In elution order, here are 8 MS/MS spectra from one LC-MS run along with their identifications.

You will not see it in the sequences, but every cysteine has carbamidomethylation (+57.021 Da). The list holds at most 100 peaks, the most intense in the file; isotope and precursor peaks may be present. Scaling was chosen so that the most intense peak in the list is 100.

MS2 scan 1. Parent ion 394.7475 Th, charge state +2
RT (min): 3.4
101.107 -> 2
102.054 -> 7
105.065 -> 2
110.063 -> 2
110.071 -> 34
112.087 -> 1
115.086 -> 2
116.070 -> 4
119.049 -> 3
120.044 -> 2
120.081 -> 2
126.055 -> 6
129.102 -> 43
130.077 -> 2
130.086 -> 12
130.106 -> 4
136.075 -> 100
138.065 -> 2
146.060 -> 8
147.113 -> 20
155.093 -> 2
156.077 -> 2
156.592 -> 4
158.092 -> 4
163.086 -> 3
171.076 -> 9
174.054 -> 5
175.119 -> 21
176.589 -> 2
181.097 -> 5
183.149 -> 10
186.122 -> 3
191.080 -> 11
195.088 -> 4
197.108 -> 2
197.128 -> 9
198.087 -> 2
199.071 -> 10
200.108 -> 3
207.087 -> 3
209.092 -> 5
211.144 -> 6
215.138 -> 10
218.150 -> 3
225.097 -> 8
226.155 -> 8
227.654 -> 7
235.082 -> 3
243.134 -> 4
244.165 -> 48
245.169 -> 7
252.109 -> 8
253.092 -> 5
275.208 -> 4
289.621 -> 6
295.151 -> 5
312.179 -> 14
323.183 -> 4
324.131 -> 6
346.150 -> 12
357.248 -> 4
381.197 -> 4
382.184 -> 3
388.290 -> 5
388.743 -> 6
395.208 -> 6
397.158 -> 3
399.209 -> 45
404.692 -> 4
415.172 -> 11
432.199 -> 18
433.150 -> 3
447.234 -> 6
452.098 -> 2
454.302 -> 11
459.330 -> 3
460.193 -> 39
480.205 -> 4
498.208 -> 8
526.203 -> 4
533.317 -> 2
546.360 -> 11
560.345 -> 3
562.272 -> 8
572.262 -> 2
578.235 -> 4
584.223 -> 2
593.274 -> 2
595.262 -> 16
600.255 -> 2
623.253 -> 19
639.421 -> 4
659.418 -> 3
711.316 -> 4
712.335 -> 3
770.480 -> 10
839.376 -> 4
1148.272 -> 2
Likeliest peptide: ELSALKK [probable, 90%]
Ions assigned:
mz,ion
101.107,K immonium
102.054,a1
129.102,y1-H2O
130.086,y1-NH3
130.106,y1-H2O+i
147.113,y1
215.138,a2
243.134,b2
275.208,y2
388.290,y3
459.330,y4
546.360,y5

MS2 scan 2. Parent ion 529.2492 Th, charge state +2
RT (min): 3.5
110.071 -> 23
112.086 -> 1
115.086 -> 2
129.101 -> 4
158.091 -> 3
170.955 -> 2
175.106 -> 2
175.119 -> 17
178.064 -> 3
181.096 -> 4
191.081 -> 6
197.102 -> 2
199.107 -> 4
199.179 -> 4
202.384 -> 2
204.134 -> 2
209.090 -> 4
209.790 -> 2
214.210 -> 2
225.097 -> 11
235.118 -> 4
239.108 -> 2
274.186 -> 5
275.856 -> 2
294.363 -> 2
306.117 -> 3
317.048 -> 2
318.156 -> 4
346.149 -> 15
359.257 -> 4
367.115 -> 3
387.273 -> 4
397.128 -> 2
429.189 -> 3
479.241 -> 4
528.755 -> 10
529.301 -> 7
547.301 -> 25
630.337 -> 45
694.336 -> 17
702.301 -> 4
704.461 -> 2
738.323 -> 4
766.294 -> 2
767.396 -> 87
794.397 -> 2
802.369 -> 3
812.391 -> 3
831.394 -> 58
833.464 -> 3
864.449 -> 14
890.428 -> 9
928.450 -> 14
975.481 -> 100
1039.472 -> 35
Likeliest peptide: EPHM[Oxidation]CLVR [confident, 99%]
Ions assigned:
mz,ion
110.071,H immonium
112.086,R-NH3 immonium
158.091,y1-NH3
175.119,y1
199.107,a2
209.090,b2-H2O
274.186,y2
346.149,b3-H2O
387.273,y3
547.301,y4
630.337,y5-CH4SO
694.336,y5
766.294,b6-H2O
767.396,y6-CH4SO
831.394,y6
864.449,y7-CH4SO
928.450,y7

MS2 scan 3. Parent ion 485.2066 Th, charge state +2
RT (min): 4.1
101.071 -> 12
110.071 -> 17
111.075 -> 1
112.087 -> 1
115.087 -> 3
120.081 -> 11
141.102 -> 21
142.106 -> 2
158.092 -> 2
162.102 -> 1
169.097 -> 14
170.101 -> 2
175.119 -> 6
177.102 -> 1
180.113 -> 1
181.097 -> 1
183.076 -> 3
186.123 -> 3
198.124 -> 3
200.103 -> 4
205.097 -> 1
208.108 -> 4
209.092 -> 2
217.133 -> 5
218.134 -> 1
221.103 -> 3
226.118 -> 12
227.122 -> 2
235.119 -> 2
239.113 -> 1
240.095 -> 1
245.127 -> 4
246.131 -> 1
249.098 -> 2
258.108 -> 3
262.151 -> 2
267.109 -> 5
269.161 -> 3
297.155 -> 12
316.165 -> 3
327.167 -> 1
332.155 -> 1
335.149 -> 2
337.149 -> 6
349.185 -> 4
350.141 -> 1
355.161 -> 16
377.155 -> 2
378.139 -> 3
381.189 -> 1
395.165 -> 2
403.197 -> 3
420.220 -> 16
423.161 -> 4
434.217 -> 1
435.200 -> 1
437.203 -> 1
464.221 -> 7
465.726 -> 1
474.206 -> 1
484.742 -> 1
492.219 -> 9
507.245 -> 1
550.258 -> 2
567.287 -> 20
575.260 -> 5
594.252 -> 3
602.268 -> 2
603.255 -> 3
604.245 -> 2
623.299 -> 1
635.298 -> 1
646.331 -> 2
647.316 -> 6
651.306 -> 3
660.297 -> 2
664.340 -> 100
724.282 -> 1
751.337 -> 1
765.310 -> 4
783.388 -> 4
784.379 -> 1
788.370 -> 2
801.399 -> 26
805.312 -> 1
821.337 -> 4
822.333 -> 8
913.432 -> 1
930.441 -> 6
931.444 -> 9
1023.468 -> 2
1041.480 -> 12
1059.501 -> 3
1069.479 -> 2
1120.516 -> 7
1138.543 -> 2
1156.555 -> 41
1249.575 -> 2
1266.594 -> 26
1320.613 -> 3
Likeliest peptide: FGGNCVCR [probable, 90%]
Ions assigned:
mz,ion
112.087,R-NH3 immonium
120.081,F immonium
158.092,y1-NH3
175.119,y1
177.102,a2
205.097,b2
335.149,y2
434.217,y3
594.252,y4
765.310,y6
805.312,y7-NH3
822.333,y7

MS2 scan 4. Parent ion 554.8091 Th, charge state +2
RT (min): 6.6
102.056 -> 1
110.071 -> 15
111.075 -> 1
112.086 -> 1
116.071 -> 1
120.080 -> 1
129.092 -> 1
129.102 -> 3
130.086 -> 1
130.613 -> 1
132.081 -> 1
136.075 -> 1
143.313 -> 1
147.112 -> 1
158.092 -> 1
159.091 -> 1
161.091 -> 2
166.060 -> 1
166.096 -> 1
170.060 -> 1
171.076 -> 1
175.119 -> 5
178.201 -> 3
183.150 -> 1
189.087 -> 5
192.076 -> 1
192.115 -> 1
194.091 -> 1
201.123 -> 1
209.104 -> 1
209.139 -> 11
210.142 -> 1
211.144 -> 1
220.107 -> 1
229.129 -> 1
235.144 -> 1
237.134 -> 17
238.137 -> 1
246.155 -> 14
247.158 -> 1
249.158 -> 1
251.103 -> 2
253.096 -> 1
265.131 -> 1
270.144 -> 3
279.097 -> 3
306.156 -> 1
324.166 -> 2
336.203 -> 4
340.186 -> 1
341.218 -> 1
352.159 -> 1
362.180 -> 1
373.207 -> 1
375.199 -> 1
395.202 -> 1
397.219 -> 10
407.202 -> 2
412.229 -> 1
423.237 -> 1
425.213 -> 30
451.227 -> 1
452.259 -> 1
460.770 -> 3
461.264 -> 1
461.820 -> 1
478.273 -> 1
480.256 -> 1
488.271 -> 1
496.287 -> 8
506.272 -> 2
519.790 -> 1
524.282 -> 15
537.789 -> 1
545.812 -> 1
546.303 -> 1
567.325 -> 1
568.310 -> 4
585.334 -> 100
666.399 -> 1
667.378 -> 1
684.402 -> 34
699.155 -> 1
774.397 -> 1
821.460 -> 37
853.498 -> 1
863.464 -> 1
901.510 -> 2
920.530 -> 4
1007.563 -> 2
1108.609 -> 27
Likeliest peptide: TSVHVPLEAR [confident, 99%]
Ions assigned:
mz,ion
102.056,E immonium
110.071,H immonium
111.075,H immonium+i
112.086,R-NH3 immonium
158.092,y1-NH3
161.091,a2
171.076,b2-H2O
175.119,y1
183.150,internal-PL-CO
189.087,b2
209.139,internal-VH-CO
210.142,internal-VH-CO+i
211.144,internal-PL
229.129,y2-NH3
237.134,internal-VH
238.137,internal-VH+i
246.155,y2
247.158,y2+i
270.144,b3-H2O
306.156,internal-SVH-H2O
324.166,internal-SVH
336.203,internal-VHV
340.186,internal-PLE
375.199,y3
397.219,a4
407.202,b4-H2O
423.237,internal-SVHV
425.213,b4
452.259,y8-NH3^2
460.770,y8^2
496.287,a5
506.272,b5-H2O
524.282,b5
567.325,y5-H2O
568.310,y5-NH3
585.334,y5
666.399,y6-H2O
667.378,y6-NH3
684.402,y6
821.460,y7
863.464,b8
920.530,y8
1007.563,y9
1108.609,precursor

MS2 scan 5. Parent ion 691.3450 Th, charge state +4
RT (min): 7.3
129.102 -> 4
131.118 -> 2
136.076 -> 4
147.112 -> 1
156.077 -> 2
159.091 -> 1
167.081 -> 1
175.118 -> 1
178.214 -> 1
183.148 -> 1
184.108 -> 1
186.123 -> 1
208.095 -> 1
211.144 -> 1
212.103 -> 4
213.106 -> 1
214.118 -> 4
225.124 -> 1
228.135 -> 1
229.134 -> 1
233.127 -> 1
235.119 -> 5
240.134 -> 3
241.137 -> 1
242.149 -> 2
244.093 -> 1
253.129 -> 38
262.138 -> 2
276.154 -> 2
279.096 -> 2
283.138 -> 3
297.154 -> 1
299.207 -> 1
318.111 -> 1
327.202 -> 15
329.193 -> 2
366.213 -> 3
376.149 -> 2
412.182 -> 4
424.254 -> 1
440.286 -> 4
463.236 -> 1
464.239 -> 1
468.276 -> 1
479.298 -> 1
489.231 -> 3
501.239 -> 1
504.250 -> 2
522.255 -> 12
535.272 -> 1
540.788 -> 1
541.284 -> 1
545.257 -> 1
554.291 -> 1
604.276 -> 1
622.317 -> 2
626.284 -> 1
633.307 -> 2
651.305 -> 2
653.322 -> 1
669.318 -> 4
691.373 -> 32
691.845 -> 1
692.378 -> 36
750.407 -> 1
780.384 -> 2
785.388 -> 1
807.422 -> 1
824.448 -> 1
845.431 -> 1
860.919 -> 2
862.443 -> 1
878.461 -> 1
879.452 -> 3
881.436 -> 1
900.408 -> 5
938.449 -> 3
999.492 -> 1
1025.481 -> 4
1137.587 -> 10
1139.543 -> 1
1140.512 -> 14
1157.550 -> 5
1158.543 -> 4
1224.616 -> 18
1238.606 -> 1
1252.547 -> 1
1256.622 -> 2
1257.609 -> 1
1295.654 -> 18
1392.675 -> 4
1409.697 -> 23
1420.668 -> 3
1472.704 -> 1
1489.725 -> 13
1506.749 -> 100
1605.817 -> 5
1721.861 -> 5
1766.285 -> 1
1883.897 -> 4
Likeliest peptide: EKPAQDPLYDVPNASGGQAGGPQRPGR [probable, 90%]
Ions assigned:
mz,ion
136.076,Y immonium
175.118,y1
183.148,internal-PL-CO
184.108,internal-PN-CO
211.144,internal-PL
212.103,internal-PN
213.106,internal-PN+i
240.134,b2-H2O
241.137,b2-H2O+i
244.093,internal-QD
279.096,internal-YD
283.138,internal-PNA
297.154,internal-PAQ
327.202,a3
329.193,y3
412.182,internal-PAQD
489.231,internal-DPLY
540.788,y11^2
554.291,b5
622.317,internal-PAQDPL
651.305,b6-H2O
669.318,b6
807.422,y8-NH3
824.448,y8
860.919,y18^2
878.461,y9-NH3
879.452,b8
1025.481,b9-NH3
1137.587,y12
1139.543,b23^2
1140.512,b10-NH3
1157.550,b10
1224.616,y13
1238.606,b11-H2O
1256.622,b11
1257.609,b25-NH3^2
1295.654,y14
1392.675,y15-NH3
1409.697,y15
1489.725,y16-NH3
1506.749,y16
1605.817,y17
1883.897,y19

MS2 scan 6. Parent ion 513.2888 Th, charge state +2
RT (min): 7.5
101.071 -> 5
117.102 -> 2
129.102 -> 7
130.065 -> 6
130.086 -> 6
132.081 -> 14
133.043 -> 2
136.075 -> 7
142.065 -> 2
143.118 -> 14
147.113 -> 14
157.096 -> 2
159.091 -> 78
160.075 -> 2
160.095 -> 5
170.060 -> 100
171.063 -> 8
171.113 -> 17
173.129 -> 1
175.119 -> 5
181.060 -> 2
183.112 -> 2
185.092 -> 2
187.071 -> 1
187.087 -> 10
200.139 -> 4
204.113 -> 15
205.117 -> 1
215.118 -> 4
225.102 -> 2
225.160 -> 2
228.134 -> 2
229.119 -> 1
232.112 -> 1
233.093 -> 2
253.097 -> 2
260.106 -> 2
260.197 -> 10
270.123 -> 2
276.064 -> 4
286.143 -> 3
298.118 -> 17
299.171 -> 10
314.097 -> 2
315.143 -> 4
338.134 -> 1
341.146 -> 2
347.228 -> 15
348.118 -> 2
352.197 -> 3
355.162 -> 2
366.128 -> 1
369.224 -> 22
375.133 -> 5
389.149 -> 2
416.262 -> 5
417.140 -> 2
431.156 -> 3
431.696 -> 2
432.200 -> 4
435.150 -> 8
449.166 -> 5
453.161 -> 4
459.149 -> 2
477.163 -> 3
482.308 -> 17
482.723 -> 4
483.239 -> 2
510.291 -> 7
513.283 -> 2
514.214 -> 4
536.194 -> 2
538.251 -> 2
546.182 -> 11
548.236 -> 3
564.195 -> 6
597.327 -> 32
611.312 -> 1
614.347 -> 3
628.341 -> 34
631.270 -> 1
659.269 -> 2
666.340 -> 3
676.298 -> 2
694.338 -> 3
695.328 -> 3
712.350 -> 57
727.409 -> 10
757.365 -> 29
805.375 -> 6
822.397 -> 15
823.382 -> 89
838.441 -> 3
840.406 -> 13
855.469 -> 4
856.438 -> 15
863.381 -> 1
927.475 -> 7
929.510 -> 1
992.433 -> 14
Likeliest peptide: AVQVPDQIR [probable, 90%]
Ions assigned:
mz,ion
101.071,Q immonium
143.118,a2
171.113,b2
175.119,y1
299.171,b3
416.262,y3
611.312,y5-NH3
628.341,y5
727.409,y6
838.441,y7-NH3
855.469,y7

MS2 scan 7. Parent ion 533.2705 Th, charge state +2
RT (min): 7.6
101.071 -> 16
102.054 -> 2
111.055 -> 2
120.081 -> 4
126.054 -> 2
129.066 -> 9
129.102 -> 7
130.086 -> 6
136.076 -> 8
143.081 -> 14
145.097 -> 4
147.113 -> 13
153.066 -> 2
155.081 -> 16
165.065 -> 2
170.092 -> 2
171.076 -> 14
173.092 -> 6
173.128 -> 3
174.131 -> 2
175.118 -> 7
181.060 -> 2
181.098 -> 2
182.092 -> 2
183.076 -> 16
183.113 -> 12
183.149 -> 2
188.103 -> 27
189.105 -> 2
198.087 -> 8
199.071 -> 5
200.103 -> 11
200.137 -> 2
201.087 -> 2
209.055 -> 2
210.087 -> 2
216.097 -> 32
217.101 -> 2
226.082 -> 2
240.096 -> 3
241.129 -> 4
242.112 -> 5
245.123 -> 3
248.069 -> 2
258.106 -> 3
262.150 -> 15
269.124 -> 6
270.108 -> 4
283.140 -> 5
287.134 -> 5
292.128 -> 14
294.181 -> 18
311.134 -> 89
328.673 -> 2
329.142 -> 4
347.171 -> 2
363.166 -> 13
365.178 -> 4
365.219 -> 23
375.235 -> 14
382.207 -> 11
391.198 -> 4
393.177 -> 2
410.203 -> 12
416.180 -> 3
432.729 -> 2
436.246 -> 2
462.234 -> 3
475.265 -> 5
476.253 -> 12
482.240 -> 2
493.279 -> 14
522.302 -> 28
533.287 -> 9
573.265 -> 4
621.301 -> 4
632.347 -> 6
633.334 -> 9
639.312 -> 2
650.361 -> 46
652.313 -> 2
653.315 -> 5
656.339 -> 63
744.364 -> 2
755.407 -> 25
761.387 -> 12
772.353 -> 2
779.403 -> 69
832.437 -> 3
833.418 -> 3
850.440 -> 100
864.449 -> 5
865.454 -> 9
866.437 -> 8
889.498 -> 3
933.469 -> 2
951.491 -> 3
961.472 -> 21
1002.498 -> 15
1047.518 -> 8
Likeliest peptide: NTAEQFLSR [confident, 99%]
Ions assigned:
mz,ion
101.071,Q immonium
102.054,E immonium
120.081,F immonium
145.097,internal-TA-CO
155.081,internal-TA-H2O
173.092,internal-TA
175.118,y1
183.076,internal-AE-H2O
188.103,a2
189.105,a2+i
198.087,b2-H2O
199.071,b2-NH3
201.087,internal-AE
216.097,b2
217.101,b2+i
240.096,internal-EQ-H2O
245.123,y2-NH3
258.106,internal-EQ
262.150,y2
269.124,b3-H2O
270.108,b3-NH3
287.134,b3
311.134,internal-AEQ-H2O
329.142,internal-AEQ
375.235,y3
416.180,b4
476.253,internal-QFLS
522.302,y4
632.347,y5-H2O
633.334,y5-NH3
650.361,y5
761.387,y6-H2O
779.403,y6
832.437,y7-H2O
833.418,y7-NH3
850.440,y7
933.469,y8-H2O
951.491,y8

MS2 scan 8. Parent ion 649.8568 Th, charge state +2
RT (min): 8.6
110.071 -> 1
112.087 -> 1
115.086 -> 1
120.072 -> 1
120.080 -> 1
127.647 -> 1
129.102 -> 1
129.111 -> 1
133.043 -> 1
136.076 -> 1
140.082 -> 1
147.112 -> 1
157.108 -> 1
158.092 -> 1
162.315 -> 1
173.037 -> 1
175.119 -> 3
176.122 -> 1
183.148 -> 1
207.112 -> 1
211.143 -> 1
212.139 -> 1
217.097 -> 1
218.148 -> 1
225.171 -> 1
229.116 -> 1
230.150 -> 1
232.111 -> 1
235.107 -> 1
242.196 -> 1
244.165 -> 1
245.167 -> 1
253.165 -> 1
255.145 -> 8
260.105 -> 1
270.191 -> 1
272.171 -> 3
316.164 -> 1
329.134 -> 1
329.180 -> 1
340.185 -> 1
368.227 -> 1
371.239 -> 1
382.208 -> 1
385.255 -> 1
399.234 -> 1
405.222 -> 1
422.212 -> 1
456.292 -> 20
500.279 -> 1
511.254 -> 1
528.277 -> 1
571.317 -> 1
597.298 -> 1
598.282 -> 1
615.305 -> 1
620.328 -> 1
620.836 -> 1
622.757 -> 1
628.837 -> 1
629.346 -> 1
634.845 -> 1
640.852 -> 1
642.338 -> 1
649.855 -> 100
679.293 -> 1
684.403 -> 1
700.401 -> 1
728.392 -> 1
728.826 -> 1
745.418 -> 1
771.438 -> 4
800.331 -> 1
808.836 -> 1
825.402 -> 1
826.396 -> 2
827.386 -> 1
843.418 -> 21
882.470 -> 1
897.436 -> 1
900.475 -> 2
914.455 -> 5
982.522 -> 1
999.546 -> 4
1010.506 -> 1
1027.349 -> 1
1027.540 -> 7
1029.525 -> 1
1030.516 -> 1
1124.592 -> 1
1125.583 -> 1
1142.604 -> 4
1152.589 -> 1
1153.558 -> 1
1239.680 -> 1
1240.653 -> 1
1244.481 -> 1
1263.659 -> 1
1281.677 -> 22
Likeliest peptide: RLEESLDALPR [confident, 99%]
Ions assigned:
mz,ion
112.087,R-NH3 immonium
129.111,a1
157.108,y1-H2O
158.092,y1-NH3
175.119,y1
176.122,y1+i
183.148,internal-LP-CO
211.143,internal-LP
229.116,internal-LD
242.196,a2
253.165,b2-NH3
255.145,y2-NH3
270.191,b2
272.171,y2
368.227,y3-NH3
371.239,a3
382.208,b3-NH3
385.255,y3
399.234,b3
422.212,b7^2
456.292,y4
500.279,a4
511.254,b4-NH3
528.277,b4
571.317,y5
597.298,b5-H2O
598.282,b5-NH3
615.305,b5
640.852,precursor-H2O^2
649.855,precursor^2
684.403,y6
700.401,a6
728.392,b6
771.438,y7
825.402,b7-H2O
826.396,b7-NH3
843.418,b7
882.470,y8-H2O
897.436,b8-NH3
900.475,y8
914.455,b8
999.546,a9
1010.506,b9-NH3
1027.540,b9
1029.525,y9
1124.592,b10
1142.604,y10

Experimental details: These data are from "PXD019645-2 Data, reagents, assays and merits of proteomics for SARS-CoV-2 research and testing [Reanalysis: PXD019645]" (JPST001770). Enzymatic digestion was performed using trypsin. Spectrometer: Orbitrap Fusion Lumos.